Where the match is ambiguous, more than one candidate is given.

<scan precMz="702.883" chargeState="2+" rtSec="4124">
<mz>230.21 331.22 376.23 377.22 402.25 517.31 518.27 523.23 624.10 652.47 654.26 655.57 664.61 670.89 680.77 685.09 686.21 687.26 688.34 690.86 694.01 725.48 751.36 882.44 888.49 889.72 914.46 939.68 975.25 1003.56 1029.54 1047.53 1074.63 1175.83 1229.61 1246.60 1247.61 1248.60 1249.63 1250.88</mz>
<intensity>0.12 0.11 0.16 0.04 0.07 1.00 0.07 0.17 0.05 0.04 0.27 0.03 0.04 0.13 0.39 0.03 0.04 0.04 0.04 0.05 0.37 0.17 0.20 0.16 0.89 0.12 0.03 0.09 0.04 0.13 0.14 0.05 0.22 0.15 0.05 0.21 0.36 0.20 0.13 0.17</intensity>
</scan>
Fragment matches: 517.31 (b3), 888.49 (y5), 694.01 (p-H2O++), 654.26 (y3), 1074.63 (y7), 751.36 (b5), 725.48 (y4), 523.23 (y2), 882.44 (b6), 376.23 (y1), 1029.54 (b7), 1003.56 (y6), 331.22 (b1), 518.27 (b3 isotope), 402.25 (b2), 377.22 (y1 isotope), 652.47 (a4)
Matches:
1. (tmt)-TADYAMFK(tmt) [near certain]
PTMs: a TMT 6/10/11-plex tag on the N-terminus and a TMT 6/10/11-plex tag on K8 | Formula: C59[13C]8H103N11[15N]2O17S | Calculated mass: 1403.7525 Da | Cleavages seen: 7 of 7 | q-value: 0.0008 | Protein: Fibrinogen gamma chain (FGG, P02679) | Species: Homo sapiens | Precursor neutral mass: 1403.751 Da | Order taken from the database: none

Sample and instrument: Organism(s): Homo sapiens. Exploratory study of the host proteome in bronchoalveolar lavage fluid supernatant from tuberculosis patients, comparing active pretreatment TB cases with clinically cured patients at the end of standard 6-month therapy (one of whom later relapsed). All ten patient samples were multiplexed in a single TMT 10-plex set and fractionated into 10 fractions before LC-MS. Recorded for this sample: material: bronchoalveolar lavage fluid supernatant; mixed groups: active TB pretreatment and end of treatment in one TMT set; extract: albumin and IgG depleted, C18 StageTip fractionated peptides; fraction: fraction 6. The proteins underwent trypsin digestion. The spectra come from Orbitrap Fusion Lumos, and fragmentation was by CID. The fragment scans are low resolution (about ±0.5 m/z).